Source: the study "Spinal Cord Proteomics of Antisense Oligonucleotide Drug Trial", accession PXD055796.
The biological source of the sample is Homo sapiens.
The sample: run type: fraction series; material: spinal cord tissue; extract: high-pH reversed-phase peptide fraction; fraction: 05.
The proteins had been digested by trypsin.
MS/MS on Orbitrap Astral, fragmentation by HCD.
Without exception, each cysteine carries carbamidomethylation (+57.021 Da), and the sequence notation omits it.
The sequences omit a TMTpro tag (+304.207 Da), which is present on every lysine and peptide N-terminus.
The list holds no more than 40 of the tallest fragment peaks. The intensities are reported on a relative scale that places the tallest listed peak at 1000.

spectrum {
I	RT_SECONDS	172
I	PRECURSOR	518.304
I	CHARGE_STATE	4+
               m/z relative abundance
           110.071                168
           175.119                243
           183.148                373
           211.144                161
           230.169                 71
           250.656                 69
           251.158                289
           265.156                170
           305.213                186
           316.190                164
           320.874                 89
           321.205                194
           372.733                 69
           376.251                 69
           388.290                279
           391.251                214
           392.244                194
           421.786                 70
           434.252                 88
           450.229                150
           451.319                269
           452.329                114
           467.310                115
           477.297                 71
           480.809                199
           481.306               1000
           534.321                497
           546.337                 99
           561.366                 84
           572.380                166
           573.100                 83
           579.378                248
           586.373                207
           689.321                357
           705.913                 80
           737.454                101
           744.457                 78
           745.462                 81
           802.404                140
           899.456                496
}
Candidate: SHKPLPLGVENDR
Confidence: 99%
PTMs: only the fixed ones
Formula: C79[13C]14H154N22[15N]4O26
Share of listed intensity explained: 55%
Protein match: Nitric oxide synthase 1 (NOS1, P29475)
Residues: 248-260
Organism: Homo sapiens
Precursor neutral mass: 2069.187 Da
Explained peaks:
- imm H, 110.07
- y1, 175.12
- internal PL-CO, 183.15
- internal PL, 211.14
- b2++, 265.16
- whole tag, 305.21
- b3+++, 321.21
- b5+++, 391.25
- b1, 392.24
- y8++, 450.23
- b3++, 481.31
- b5++, 586.37
- y6, 689.32
- y7, 802.40
- y8, 899.46